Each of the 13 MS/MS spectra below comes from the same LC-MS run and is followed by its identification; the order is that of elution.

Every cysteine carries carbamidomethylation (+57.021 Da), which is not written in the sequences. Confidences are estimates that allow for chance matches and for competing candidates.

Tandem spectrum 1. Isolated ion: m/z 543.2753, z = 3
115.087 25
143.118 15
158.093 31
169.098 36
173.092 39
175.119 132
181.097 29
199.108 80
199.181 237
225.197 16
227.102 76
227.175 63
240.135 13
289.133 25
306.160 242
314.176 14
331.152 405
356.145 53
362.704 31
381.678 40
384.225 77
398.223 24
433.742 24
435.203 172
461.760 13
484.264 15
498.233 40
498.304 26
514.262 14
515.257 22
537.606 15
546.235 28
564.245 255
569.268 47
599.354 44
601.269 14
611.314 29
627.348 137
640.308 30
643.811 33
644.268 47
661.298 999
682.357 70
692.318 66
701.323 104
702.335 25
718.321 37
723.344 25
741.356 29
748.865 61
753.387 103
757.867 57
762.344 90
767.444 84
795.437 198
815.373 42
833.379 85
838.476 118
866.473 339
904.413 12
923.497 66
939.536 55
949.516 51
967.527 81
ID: LLDREPAATPEEMR
Probability: 99%
Identified fragments:
158.093: y1-17
169.098: int(PA)
173.092: int(AT)
175.119: y1
181.097: int(TP-18)
199.108: int(TP)
199.181: a2
227.102: int(EP)
227.175: b2
240.135: int(PAA)
289.133: y2-17
306.160: y2
314.176: b5^2
331.152: y5^2
356.145: int(PEE)
362.704: b6^2
381.678: y6^2
398.223: b7^2
433.742: b8^2
435.203: y3
484.264: b9^2
498.233: int(DREP)
498.304: b4
514.262: int(LDRE)
537.606: prec-17^3
546.235: y4-18
564.245: y4
599.354: a5
627.348: b5
643.811: y11^2
644.268: y5-17
661.298: y5
692.318: y12-18^2
701.323: y12^2
748.865: y13-18^2
757.867: y13^2
762.344: y6
767.444: a7
795.437: b7
815.373: y7-18
833.379: y7
838.476: a8
866.473: b8
904.413: y8
949.516: b9-18
967.527: b9

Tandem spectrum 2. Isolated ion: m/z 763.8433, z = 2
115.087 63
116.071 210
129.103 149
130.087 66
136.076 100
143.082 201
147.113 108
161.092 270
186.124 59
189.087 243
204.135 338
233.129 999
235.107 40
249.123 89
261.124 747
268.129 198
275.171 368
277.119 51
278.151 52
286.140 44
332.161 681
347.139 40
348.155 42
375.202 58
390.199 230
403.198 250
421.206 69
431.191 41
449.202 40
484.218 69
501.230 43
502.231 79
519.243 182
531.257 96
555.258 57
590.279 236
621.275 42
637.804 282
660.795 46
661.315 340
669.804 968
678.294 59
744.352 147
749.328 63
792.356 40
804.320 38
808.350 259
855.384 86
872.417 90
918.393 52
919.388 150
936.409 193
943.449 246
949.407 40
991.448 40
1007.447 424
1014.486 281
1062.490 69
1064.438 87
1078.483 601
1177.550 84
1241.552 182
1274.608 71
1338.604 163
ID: STPYAAQM(+15.99)AAEDAGK
Probability: 99%
Identified fragments:
115.087: int(AA-28)
129.103: y1-18
130.087: y1-17
136.076: imm. Y
143.082: int(AA)
147.113: y1
161.092: a2
186.124: y2-18
189.087: b2
204.135: y2
233.129: int(PY-28)
235.107: int(YA)
261.124: int(PY)
268.129: b3-18
275.171: y3
286.140: b3
332.161: int(PYA)
347.139: int(AQM(+15.99))
390.199: y4
403.198: int(PYAA)
421.206: a4
431.191: b4-18
449.202: b4
501.230: y5-18
502.231: b5-18
519.243: y5
531.257: int(PYAAQ)
590.279: y6
621.275: y12^2
637.804: y13-64^2
660.795: y13-18^2
661.315: y7
669.804: y13^2
678.294: int(PYAAQM(+15.99))
744.352: y8-64
808.350: y8
872.417: y9-64
918.393: y9-18
936.409: y9
943.449: y10-64
1007.447: y10
1014.486: y11-64
1078.483: y11
1177.550: y12-64
1241.552: y12
1274.608: y13-64
1338.604: y13

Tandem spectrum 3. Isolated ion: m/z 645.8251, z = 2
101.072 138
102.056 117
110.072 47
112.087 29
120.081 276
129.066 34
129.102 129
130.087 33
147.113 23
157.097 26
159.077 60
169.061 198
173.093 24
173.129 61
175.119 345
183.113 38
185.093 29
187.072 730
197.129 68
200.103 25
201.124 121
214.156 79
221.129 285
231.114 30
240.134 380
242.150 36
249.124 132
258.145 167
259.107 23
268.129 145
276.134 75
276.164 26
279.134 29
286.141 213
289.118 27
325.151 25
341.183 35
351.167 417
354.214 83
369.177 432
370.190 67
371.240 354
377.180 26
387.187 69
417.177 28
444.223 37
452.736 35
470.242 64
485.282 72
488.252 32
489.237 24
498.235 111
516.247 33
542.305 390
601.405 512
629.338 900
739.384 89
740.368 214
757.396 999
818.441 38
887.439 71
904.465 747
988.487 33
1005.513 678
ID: EGVTFQSGNPVR
Probability: 99%
Identified fragments:
101.072: imm. Q
102.056: a1
112.087: imm. R-17
120.081: imm. F
129.102: int(GV-28)
157.097: int(GV)
159.077: a2
169.061: b2-18
173.129: int(VT-28)
175.119: y1
183.113: int(VT-18)
187.072: b2
197.129: int(PV)
201.124: int(VT)
221.129: int(TF-28)
231.114: int(TF-18)
249.124: int(TF)
258.145: a3
259.107: int(SGN)
268.129: b3-18
276.134: int(FQ)
286.141: b3
354.214: y3-17
369.177: b4-18
371.240: y3
377.180: int(TFQ)
387.187: b4
444.223: y8-17^2
452.736: y8^2
485.282: y4
516.247: b5-18
542.305: y5
629.338: y6
739.384: y7-18
740.368: y7-17
757.396: y7
887.439: y8-17
904.465: y8
988.487: y9-17
1005.513: y9

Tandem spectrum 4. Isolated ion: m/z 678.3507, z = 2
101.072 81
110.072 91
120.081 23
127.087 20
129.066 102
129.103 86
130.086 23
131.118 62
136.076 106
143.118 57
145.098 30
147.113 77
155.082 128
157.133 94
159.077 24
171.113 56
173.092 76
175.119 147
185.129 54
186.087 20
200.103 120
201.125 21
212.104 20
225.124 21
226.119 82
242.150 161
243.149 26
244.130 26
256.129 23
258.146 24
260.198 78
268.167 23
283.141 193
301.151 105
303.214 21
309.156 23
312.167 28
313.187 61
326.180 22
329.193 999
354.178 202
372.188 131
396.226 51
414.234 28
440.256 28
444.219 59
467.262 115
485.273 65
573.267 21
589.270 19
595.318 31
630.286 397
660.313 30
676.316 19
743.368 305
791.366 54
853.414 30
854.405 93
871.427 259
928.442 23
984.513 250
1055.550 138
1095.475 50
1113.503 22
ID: GAATALQLGEDPGR
Probability: 99%
Identified fragments:
101.072: a2
127.087: int(PG-28)
129.066: b2
143.118: int(LG-28)
145.098: int(AT-28)
155.082: int(PG)
157.133: int(AL-28)
171.113: int(LG)
173.092: int(AT)
175.119: y1
185.129: int(AL)
200.103: b3
226.119: int(AAT-18)
242.150: int(LQ)
244.130: int(AAT)
283.141: b4-18
301.151: b4
312.167: y3-17
313.187: int(ALQ)
329.193: y3
354.178: b5-18
372.188: b5
414.234: int(TALQ)
444.219: y4
467.262: b6-18
485.273: b6
573.267: y5
595.318: b7-18
630.286: y6
743.368: y7
853.414: y8-18
854.405: y8-17
871.427: y8
984.513: y9
1055.550: y10

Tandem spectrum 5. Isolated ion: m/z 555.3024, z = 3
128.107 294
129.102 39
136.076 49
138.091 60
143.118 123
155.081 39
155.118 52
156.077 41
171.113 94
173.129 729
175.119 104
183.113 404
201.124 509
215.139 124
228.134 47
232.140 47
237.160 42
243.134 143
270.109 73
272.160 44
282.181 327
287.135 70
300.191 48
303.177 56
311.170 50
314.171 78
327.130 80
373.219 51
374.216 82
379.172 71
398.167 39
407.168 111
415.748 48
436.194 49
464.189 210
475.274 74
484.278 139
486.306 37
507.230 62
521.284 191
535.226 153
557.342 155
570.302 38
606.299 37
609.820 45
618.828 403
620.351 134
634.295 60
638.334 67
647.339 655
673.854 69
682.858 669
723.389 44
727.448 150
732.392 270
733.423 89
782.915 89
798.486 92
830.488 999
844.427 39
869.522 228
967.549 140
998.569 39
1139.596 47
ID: VTVAGPGDHPLVFAAGR
Probability: 99%
Identified fragments:
143.118: int(VA-28)
155.081: int(GP)
171.113: int(VA)
173.129: a2
175.119: y1
183.113: b2-18
201.124: b2
228.134: int(VAG)
232.140: y2
270.109: int(PGD)
272.160: int(TVA)
282.181: b3-18
300.191: b3
303.177: y3
327.130: int(GPGD)
374.216: y4
407.168: int(PGDH)
415.748: y8^2
484.278: y9^2
521.284: y5
570.302: y11^2
609.820: y12-18^2
618.828: y12^2
620.351: y6
638.334: y13-18^2
647.339: y13^2
673.854: y14-18^2
682.858: y14^2
723.389: y15-18^2
732.392: y15^2
782.915: y16^2
830.488: y8
967.549: y9
1139.596: y11

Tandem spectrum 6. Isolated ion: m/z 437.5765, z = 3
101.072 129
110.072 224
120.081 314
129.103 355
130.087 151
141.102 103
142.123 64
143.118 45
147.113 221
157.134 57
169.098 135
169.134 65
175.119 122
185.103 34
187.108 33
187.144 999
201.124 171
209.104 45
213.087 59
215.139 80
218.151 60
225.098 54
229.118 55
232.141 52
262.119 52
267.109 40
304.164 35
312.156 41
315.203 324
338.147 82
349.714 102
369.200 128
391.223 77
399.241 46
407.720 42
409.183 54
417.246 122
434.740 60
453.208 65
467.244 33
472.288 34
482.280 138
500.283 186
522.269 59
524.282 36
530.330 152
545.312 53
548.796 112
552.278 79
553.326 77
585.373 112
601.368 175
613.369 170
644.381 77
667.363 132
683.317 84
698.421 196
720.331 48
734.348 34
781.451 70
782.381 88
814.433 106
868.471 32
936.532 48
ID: TIDLSHVMVPAK
Probability: 99%
Identified fragments:
110.072: imm. H
129.103: y1-18
130.087: y1-17
147.113: y1
187.144: a2
201.124: y2-17
215.139: b2
218.151: y2
312.156: b3-18
315.203: y3
391.223: y7^2
434.740: y8^2
453.208: int(DLSH)
467.244: int(HVMV)
482.280: y9-18^2
545.312: y5
548.796: y10^2
644.381: y6
868.471: y8
Likely co-fragmented peptide: LAEHAPDVVFNALHGR (4+, m/z 437.23): y1 175.119, y2 232.141, y3 369.200, b5 522.269, y6 667.363, b7 734.348, y7 814.433

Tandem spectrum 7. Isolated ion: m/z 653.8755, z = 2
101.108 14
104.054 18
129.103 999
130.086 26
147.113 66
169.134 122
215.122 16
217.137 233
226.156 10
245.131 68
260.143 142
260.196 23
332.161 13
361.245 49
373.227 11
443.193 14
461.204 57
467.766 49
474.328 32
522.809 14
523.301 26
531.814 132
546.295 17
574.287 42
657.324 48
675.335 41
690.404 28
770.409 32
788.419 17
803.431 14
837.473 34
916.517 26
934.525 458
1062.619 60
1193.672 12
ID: IMKPFSEITIK
Probability: 99%
Identified fragments:
101.108: imm. K
104.054: imm. M
129.103: y1-18
130.086: y1-17
147.113: y1
217.137: a2
226.156: int(KP)
245.131: b2
260.143: int(MK)
260.196: y2
332.161: int(PFS)
361.245: y3
373.227: b3
461.204: int(PFSE)
467.766: y8^2
474.328: y4
522.809: y9-18^2
523.301: y9-17^2
531.814: y9^2
574.287: int(PFSEI)
675.335: int(PFSEIT)
690.404: y6
837.473: y7
916.517: y8-18
934.525: y8
1062.619: y9

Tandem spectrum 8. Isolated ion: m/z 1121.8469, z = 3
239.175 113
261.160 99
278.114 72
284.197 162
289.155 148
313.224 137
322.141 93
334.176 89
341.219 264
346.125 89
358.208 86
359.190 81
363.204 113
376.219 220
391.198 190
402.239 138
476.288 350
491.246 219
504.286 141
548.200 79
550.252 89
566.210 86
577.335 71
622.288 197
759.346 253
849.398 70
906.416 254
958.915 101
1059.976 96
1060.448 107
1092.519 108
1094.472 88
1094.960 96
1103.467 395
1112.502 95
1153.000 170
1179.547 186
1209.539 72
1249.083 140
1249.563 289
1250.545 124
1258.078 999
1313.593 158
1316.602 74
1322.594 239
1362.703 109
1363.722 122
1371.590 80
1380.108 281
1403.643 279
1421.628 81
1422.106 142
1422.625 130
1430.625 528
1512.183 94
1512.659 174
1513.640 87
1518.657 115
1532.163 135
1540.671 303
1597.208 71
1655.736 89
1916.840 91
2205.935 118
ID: GILGYTDEPLVSSDFNHDSHSSVFHMDQTK
Probability: 99%
Identified fragments:
284.197: b3
313.224: a4
322.141: int(GYT)
334.176: int(LGY)
341.219: b4
346.125: int(TDE)
358.208: y3-18
359.190: y3-17
376.219: y3
476.288: a5
491.246: y4
504.286: b5
622.288: y5
759.346: y6
849.398: b8
906.416: y7
958.915: y16^2
1092.519: y9
1094.472: y19-18^2
1094.960: y19-17^2
1103.467: y19^2
1153.000: y20^2
1179.547: y10
1209.539: y21^2
1249.083: y22-18^2
1249.563: y22-17^2
1258.078: y22^2
1313.593: y23-18^2
1316.602: y11
1322.594: y23^2
1371.590: y24-17^2
1380.108: y24^2
1403.643: y12
1421.628: y25-18^2
1422.106: y25-17^2
1430.625: y25^2
1512.183: y26^2
1518.657: y13
1532.163: y27-17^2
1540.671: y27^2
1597.208: y28^2
1655.736: y14
1916.840: y16
2205.935: y19

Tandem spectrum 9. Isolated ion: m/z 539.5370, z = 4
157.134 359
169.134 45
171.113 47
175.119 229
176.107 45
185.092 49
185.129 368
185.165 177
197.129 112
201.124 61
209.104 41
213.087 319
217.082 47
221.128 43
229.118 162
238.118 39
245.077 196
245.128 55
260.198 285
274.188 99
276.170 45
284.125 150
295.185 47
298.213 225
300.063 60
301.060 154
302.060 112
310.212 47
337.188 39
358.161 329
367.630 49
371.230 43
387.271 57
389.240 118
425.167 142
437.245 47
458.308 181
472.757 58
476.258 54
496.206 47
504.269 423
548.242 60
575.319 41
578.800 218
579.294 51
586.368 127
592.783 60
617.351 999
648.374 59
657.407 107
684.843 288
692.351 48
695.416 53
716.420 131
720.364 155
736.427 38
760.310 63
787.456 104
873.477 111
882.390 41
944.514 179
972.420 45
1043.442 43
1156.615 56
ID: ALLVHAMHAPDPDAVLDEIK
Probability: 99%
Identified fragments:
157.134: a2
171.113: int(AV)
185.092: int(PD-28)
185.129: b2
201.124: int(LD-28)
209.104: int(HA)
213.087: int(PD)
217.082: int(DE-28)
229.118: int(LD)
245.077: int(DE)
260.198: y2
284.125: int(APD)
298.213: b3
358.161: int(LDE)
371.230: y3-18
389.240: y3
425.167: int(PDPD)
437.245: b8^2
472.757: b9^2
496.206: int(PDPDA)
504.269: y4
578.800: b11^2
617.351: y5
684.843: b13^2
716.420: y6
720.364: b14^2
736.427: b7
787.456: y7
873.477: b8
944.514: b9

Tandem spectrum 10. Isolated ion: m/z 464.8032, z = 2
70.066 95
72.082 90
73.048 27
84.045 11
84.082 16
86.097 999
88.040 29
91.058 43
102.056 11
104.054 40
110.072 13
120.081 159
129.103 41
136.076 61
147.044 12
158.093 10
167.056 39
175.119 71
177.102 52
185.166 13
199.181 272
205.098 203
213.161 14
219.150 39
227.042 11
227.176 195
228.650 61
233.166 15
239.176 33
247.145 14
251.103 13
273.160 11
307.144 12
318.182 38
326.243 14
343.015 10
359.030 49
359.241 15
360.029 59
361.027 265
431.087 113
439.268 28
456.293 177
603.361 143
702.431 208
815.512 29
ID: LLVFPLAR
Probability: 99%
Identified fragments:
70.066: imm. P
72.082: imm. V
86.097: imm. L/I
120.081: imm. F
158.093: y1-17
175.119: y1
185.166: int(LV-28)
199.181: a2
213.161: int(LV)
219.150: int(VF-28)
227.176: b2
228.650: y4^2
247.145: int(VF)
326.243: b3
359.241: y3
439.268: y4-17
456.293: y4
603.361: y5
702.431: y6
815.512: y7

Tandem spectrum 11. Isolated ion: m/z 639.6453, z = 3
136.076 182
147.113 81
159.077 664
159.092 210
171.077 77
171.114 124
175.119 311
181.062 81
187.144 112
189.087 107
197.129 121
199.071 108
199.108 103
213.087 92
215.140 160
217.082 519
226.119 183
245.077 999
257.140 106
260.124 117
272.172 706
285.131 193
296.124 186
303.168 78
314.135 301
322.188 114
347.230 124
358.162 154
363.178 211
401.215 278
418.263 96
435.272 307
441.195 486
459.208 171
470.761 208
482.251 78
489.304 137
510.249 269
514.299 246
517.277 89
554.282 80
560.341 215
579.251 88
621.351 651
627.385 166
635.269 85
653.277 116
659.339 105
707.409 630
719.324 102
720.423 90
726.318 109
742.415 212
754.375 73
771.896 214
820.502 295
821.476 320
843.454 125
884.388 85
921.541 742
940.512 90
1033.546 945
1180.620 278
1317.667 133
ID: SATDPQHFPDTVWLFR
Probability: 99%
Identified fragments:
159.077: b2
159.092: imm. W
175.119: y1
260.124: b3
296.124: int(TDP-18)
314.135: int(TDP)
322.188: y2
363.178: int(PQH)
435.272: y3
510.249: int(PQHF)
517.277: y8^2
621.351: y4
659.339: y10^2
720.423: y5
771.896: y12^2
821.476: y6
884.388: b8
1033.546: y8
1180.620: y9
1317.667: y10

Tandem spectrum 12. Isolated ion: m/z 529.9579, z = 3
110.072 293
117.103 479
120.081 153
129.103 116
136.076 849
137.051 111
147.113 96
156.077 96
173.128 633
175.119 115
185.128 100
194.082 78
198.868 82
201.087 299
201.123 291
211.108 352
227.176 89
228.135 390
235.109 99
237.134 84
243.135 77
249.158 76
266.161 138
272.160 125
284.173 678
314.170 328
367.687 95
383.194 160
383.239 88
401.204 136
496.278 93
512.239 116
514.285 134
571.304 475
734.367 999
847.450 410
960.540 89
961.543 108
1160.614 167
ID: VQSIAELLYGMVHK
Probability: 99%
Identified fragments:
110.072: imm. H
129.103: y1-18
136.076: imm. Y
147.113: y1
173.128: int(SI-28)
185.128: int(IA)
201.087: int(AE)
201.123: int(SI)
211.108: b2-17
227.176: int(LL)
228.135: b2
237.134: int(VH)
243.135: int(EL)
266.161: y2-18
272.160: int(SIA)
284.173: y2
314.170: int(IAE)
367.687: y6^2
383.239: y3
401.204: int(SIAE)
514.285: y4
571.304: y5
734.367: y6
847.450: y7
960.540: y8
961.543: y8+i
1160.614: y10

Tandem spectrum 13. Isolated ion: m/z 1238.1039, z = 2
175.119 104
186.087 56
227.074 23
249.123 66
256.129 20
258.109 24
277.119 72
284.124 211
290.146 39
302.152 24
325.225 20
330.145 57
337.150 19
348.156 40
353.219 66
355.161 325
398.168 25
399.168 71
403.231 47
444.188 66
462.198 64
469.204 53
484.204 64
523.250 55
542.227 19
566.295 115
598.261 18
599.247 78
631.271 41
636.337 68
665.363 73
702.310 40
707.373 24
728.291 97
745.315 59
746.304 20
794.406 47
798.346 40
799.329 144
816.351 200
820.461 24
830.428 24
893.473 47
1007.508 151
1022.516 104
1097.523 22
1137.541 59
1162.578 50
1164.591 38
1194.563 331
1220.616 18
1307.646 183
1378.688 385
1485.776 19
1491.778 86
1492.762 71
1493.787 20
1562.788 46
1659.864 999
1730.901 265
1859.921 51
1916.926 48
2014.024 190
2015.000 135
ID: EFANPGEAPAIAIGDEVEVYLDR
Probability: 99%
Identified fragments:
175.119: y1
186.087: int(AN)
249.123: a2
258.109: int(GEA)
277.119: b2
284.124: int(PGE)
290.146: y2
330.145: b3-18
348.156: b3
353.219: int(APAI)
355.161: int(PGEA)
398.168: int(NPGE)
403.231: y3
444.188: b4-18
462.198: b4
523.250: int(PGEAPA)
542.227: b5-17
566.295: y4
598.261: b6-18
599.247: b6-17
665.363: y5
728.291: b7-17
745.315: b7
794.406: y6
798.346: b8-18
799.329: b8-17
816.351: b8
830.428: y15^2
893.473: y7
1007.508: y19^2
1022.516: y8
1097.523: b11
1137.541: y9
1164.591: y22-18^2
1194.563: y10
1307.646: y11
1378.688: y12
1491.778: y13
1659.864: y15
1730.901: y16
1859.921: y17
2014.024: y19

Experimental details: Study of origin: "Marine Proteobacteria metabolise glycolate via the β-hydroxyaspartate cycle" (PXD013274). Material from Paracoccus denitrificans PD1222 was analysed. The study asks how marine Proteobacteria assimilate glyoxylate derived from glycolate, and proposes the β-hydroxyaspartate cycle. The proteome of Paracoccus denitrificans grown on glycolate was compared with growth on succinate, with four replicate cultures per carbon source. Digested with trypsin. Measured on Q Exactive.